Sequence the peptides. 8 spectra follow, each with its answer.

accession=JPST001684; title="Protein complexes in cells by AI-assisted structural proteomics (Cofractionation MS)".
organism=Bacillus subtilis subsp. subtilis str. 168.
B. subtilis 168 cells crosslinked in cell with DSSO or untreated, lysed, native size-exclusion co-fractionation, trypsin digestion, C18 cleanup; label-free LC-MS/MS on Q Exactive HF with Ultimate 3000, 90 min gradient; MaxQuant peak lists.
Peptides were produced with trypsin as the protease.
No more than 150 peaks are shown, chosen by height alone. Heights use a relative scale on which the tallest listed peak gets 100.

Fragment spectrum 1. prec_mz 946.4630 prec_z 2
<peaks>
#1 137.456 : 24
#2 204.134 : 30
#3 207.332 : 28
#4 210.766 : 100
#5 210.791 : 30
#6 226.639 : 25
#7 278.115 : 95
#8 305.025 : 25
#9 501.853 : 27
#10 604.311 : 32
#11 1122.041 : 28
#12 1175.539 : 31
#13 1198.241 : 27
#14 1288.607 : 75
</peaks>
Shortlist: {"YNVNIIGGSHFVEEEGK": 0.90}
Fragment ions: 204.134 [y2], 1175.539 [y11], 278.115 [b2], 604.311 [b5]

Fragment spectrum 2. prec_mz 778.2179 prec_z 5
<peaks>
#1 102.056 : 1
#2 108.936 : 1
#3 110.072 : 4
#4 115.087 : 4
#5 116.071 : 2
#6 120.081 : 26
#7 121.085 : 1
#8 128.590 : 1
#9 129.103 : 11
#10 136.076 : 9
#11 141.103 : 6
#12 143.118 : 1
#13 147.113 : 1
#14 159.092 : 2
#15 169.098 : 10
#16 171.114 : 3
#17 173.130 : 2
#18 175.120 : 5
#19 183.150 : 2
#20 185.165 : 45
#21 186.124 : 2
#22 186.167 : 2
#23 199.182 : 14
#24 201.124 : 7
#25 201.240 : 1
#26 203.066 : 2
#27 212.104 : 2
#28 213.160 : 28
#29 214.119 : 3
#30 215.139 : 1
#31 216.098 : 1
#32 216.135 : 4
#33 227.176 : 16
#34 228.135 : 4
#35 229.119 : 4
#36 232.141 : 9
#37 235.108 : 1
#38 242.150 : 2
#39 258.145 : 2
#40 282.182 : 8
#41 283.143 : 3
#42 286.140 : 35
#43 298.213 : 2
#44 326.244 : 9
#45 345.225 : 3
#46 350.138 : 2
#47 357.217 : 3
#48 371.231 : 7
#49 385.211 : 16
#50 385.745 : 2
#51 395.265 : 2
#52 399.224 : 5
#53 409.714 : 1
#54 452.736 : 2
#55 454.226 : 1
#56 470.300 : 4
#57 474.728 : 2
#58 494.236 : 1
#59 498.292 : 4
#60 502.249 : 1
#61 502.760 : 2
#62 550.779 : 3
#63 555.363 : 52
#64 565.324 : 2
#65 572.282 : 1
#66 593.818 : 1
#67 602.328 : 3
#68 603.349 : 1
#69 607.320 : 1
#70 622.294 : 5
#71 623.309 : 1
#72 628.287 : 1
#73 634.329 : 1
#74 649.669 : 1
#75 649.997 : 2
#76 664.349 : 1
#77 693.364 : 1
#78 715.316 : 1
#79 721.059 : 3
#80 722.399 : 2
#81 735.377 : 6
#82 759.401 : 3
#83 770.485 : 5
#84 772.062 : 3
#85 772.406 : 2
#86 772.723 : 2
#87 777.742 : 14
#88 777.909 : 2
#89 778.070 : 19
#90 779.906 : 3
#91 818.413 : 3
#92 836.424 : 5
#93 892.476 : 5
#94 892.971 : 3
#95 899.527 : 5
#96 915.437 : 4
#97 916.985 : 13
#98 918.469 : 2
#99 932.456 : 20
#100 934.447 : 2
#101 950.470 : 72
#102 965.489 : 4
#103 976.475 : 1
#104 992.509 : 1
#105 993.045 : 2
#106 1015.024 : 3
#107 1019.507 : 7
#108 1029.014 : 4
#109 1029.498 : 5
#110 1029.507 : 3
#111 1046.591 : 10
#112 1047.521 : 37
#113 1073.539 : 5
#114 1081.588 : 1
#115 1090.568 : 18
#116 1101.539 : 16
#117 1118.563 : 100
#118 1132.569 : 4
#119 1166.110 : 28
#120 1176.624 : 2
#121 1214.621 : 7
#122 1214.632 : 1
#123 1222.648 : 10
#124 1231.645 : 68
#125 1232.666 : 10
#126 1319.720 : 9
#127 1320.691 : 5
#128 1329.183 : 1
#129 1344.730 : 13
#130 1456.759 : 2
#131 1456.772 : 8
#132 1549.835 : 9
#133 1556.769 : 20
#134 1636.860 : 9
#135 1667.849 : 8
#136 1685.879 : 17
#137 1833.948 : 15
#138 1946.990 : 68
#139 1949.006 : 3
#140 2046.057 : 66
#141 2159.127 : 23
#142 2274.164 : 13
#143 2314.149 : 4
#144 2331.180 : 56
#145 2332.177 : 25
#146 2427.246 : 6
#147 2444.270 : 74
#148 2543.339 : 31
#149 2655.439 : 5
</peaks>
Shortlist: {"VQEHQITNPAIIVIGDIVNFQTHSWFESKPLIGR": 0.99}
Fragment ions: 175.120 [y1], 232.141 [y2], 345.225 [y3], 555.363 [y5], 770.485 [y7], 385.745 [y7 2+], 899.527 [y8], 1046.591 [y9], 1232.666 [y10], 1319.720 [y11], 1456.772 [y12], 1685.879 [y14], 916.985 [y15 2+], 1946.990 [y16], 649.669 [y16 3+], 2046.057 [y17], 2159.127 [y18], 2274.164 [y19], 2331.180 [y20], 1166.110 [y20 2+], 2444.270 [y21], 1222.648 [y21 2+], 2543.339 [y22], 228.135 [b2], 494.236 [b4], 622.294 [b5], 735.377 [b6], 836.424 [b7], 950.470 [b8], 1047.521 [b9], 1118.563 [b10], 1231.645 [b11], 1344.730 [b12], 722.399 [b13 2+], 1667.849 [y14-H2O], 965.489 [y16-NH3 2+], 1015.024 [y17-NH3 2+], 2314.149 [y20-NH3], 2427.246 [y21-NH3], 818.413 [b7-H2O], 409.714 [b7-H2O 2+], 932.456 [b8-H2O], 1029.498 [b9-H2O], 1101.539 [b10-NH3], 550.779 [b10-H2O 2+], 1214.621 [b11-NH3], 607.320 [b11-H2O 2+], 664.349 [b12-NH3 2+], 1090.568 [a10], 141.103 [int PA-CO], 143.118 [int IG-CO], 169.098 [int PA], 171.114 [int IG], 185.165 [int IV-CO], 186.124 [int VN-CO], 199.182 [int II-CO], 201.124 [int DI-CO], 212.104 [int NP], 213.160 [int IV], 214.119 [int VN], 215.139 [int IT], 216.098 [int TN], 216.135 [int SK], 227.176 [int II], 229.119 [int DI], 242.150 [int QI], 282.182 [int PAI], 283.143 [int NPA], 286.140 [int IGD], 298.213 [int AII], 326.244 [int IIV], 385.211 [int VIGD], 395.265 [int PAII], 399.224 [int IGDI], 102.056 [imm. E], 110.072 [imm. H], 120.081 [imm. F], 159.092 [imm. W], 121.085 [imm. F M+1], 186.167 [int IV-CO M+1], 2332.177 [y20 M+1]

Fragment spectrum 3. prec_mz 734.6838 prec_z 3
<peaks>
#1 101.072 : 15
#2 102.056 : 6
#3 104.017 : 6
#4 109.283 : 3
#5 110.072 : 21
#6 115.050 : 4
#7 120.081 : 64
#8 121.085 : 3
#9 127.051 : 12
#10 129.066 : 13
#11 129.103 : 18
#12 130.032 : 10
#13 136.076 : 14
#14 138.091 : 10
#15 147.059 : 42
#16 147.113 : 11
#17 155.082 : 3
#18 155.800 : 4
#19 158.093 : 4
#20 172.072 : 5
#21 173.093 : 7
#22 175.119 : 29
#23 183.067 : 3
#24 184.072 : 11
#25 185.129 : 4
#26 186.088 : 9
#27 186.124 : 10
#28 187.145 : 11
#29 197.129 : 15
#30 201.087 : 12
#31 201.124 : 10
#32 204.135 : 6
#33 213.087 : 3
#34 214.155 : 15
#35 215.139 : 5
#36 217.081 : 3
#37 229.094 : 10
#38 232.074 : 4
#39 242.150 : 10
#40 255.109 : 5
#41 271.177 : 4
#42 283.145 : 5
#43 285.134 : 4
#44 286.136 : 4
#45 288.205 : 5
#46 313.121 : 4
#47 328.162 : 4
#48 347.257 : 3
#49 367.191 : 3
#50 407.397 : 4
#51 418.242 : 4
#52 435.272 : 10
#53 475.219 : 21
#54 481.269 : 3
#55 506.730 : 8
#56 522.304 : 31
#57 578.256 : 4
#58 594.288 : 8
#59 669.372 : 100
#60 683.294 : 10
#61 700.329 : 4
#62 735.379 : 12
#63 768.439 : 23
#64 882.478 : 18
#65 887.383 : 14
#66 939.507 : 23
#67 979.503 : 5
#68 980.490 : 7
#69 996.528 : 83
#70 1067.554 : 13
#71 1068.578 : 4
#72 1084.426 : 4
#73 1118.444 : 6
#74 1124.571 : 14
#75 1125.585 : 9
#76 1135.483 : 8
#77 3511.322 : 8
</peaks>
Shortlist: {"QIFHC[+71.0371]FGC[+71.0371]GAGGNVFSFLR": 0.90}
Fragment ions: 175.119 [y1], 288.205 [y2], 435.272 [y3], 522.304 [y4], 669.372 [y5], 768.439 [y6], 882.478 [y7], 939.507 [y8], 996.528 [y9], 242.150 [b2], 700.329 [b5], 1135.483 [b9], 158.093 [y1-NH3], 271.177 [y2-NH3], 418.242 [y3-NH3], 979.503 [y9-NH3], 683.294 [b5-NH3], 887.383 [b7-NH3], 101.072 [a1], 214.155 [a2], 115.050 [int GG], 129.066 [int GA], 172.072 [int GN], 186.088 [int GAG], 229.094 [int GGN], 232.074 [int GC[+71.0371]], 285.134 [int FH], 328.162 [int GGNV], 110.072 [imm. H], 120.081 [imm. F], 121.085 [imm. F M+1]

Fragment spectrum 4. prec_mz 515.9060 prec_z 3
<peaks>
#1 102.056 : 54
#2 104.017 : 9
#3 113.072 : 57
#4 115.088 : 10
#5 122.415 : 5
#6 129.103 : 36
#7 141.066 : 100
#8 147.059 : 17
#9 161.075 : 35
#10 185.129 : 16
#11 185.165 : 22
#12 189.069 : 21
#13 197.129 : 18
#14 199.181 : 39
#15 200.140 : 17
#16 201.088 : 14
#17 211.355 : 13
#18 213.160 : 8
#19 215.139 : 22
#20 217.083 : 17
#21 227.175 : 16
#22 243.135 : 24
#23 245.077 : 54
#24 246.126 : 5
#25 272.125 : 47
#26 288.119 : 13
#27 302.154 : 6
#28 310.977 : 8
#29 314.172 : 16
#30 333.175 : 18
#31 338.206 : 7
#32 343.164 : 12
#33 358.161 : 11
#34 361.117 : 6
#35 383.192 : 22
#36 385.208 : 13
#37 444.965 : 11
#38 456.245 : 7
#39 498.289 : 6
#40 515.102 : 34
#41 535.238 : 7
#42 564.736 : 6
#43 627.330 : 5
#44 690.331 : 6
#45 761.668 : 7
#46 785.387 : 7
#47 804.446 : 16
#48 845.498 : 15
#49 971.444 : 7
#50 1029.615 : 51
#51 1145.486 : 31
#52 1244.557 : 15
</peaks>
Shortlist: {"GMIVC[+71.0371]GELHSDADK": 0.90}
Fragment ions: 333.175 [y3], 535.238 [y5], 785.387 [y7], 971.444 [y9], 1145.486 [y10], 1244.557 [y11], 189.069 [b2], 302.154 [b3], 129.103 [y1-H2O], 564.736 [y10-NH3 2+], 161.075 [a2], 102.056 [imm. E]

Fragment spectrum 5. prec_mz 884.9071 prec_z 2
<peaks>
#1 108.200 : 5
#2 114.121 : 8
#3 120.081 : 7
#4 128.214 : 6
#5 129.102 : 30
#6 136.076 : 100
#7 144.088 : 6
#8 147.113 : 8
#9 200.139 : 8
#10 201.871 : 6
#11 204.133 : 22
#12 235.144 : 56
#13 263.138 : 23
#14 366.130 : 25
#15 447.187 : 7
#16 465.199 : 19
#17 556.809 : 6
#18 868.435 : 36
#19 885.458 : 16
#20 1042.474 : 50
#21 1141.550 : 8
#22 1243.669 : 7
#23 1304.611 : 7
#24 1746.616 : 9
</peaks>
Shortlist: {"VYSDYVC[+71.0371]PFC[+71.0371]FVGK": 0.90}
Fragment ions: 147.113 [y1], 204.133 [y2], 868.435 [y7], 1042.474 [y8], 1141.550 [y9], 1304.611 [y10], 263.138 [b2], 465.199 [b4], 129.102 [y1-H2O], 447.187 [b4-H2O], 235.144 [a2], 366.130 [int YSD], 120.081 [imm. F], 136.076 [imm. Y]

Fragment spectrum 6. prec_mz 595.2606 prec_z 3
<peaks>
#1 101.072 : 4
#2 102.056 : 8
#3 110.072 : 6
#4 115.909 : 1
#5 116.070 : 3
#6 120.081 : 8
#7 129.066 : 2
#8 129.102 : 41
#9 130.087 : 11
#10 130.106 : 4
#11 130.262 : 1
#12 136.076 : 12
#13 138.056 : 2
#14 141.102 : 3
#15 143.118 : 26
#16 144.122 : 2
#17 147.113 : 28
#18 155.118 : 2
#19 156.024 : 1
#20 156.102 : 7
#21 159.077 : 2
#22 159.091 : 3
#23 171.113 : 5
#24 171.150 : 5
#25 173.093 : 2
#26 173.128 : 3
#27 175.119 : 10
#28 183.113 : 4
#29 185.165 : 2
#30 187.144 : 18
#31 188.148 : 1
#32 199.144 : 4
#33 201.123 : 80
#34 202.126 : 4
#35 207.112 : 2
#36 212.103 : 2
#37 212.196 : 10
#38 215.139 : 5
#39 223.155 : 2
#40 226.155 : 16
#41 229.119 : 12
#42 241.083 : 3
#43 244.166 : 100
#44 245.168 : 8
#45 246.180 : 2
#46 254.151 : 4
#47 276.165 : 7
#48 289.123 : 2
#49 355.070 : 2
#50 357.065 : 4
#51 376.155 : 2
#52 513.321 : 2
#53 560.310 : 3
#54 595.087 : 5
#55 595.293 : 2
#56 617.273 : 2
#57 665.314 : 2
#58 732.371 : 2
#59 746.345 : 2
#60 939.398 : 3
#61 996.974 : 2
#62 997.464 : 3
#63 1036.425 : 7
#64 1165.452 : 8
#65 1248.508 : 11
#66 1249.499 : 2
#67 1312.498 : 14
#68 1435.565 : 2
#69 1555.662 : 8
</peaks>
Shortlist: {"DIM[Oxidation]EYRDLDEEDPK": 0.90}
Fragment ions: 147.113 [y1], 244.166 [y2], 617.273 [y5], 1555.662 [y12], 229.119 [b2], 376.155 [b3], 939.398 [b7], 129.102 [y1-H2O], 130.087 [y1-NH3], 226.155 [y2-H2O], 201.123 [a2], 102.056 [imm. E], 136.076 [imm. Y], 130.106 [y1-H2O M+1], 202.126 [a2 M+1], 245.168 [y2 M+1]

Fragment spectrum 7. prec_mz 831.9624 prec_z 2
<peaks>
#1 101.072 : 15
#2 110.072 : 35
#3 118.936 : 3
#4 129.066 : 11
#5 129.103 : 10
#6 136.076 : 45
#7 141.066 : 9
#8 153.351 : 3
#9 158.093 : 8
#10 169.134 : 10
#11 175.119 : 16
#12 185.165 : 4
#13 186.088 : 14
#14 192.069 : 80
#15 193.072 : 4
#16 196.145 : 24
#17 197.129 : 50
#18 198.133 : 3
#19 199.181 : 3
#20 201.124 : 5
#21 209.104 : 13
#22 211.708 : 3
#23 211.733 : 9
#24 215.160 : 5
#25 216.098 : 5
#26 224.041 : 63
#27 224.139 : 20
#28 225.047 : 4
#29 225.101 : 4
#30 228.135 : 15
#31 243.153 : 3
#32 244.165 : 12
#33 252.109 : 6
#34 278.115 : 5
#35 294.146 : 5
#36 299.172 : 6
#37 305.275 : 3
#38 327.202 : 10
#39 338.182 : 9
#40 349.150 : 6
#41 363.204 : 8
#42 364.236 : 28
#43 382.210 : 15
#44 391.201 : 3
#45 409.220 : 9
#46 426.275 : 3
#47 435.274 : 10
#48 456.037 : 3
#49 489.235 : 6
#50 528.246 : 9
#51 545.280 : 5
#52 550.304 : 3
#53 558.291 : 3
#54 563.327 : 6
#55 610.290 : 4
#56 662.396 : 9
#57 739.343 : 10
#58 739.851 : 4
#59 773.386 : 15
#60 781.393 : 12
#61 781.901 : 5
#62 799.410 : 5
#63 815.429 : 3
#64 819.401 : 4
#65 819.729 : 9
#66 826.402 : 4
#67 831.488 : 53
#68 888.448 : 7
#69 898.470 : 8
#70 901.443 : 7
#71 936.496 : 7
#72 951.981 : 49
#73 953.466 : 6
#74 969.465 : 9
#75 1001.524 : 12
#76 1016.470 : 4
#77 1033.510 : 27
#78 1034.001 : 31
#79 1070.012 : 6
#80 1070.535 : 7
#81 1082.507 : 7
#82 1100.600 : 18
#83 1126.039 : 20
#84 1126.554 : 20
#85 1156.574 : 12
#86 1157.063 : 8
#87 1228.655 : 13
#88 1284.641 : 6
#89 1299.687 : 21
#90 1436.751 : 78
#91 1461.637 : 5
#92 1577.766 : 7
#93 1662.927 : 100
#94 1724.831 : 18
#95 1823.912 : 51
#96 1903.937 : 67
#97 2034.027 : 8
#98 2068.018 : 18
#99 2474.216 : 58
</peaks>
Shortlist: {"LIHAQVLDNELIER": 0.99}
Fragment ions: 175.119 [y1], 888.448 [y7], 1001.524 [y8], 1100.600 [y9], 1228.655 [y10], 1299.687 [y11], 1436.751 [y12], 364.236 [b3], 435.274 [b4], 563.327 [b5], 662.396 [b6], 158.093 [y1-NH3], 558.291 [b10-H2O 2+], 199.181 [a2], 1662.927 [parent], 101.072 [imm. Q], 110.072 [imm. H]

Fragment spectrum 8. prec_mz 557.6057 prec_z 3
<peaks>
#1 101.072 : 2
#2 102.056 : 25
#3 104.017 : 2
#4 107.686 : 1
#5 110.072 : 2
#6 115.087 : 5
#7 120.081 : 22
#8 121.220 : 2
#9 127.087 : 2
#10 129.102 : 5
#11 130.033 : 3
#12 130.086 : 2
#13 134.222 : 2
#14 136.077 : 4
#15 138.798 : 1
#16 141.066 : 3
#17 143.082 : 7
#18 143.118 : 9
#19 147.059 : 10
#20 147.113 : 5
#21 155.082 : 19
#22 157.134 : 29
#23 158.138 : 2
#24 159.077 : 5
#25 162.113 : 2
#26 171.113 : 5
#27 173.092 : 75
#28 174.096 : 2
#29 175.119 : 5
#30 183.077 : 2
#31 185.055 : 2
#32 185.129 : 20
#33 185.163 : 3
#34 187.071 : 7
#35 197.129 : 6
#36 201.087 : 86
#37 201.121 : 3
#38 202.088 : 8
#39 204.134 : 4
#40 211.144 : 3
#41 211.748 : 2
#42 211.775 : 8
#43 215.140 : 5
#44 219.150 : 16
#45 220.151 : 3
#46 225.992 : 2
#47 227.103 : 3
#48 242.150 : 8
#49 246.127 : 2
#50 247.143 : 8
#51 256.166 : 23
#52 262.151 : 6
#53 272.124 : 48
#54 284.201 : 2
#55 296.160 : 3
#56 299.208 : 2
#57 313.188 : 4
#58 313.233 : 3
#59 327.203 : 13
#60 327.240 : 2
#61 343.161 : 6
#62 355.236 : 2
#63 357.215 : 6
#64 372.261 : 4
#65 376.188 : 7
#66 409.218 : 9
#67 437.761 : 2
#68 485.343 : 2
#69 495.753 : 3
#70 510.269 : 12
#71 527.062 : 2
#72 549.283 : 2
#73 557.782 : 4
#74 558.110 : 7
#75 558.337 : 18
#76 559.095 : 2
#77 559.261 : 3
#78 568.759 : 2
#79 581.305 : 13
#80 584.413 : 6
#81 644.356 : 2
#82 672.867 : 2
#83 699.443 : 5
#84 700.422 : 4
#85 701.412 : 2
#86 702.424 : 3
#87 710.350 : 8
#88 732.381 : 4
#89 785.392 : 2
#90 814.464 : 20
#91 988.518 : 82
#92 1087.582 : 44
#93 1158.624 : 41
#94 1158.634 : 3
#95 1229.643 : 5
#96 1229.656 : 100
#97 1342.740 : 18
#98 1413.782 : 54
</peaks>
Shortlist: {"FVELQGTGEEATFSR": 0.90}
Fragment ions: 175.119 [y1], 262.151 [y2], 409.218 [y3], 510.269 [y4], 581.305 [y5], 710.350 [y6], 247.143 [b2], 376.188 [b3], 219.150 [a2], 101.072 [imm. Q], 102.056 [imm. E], 120.081 [imm. F], 220.151 [a2 M+1]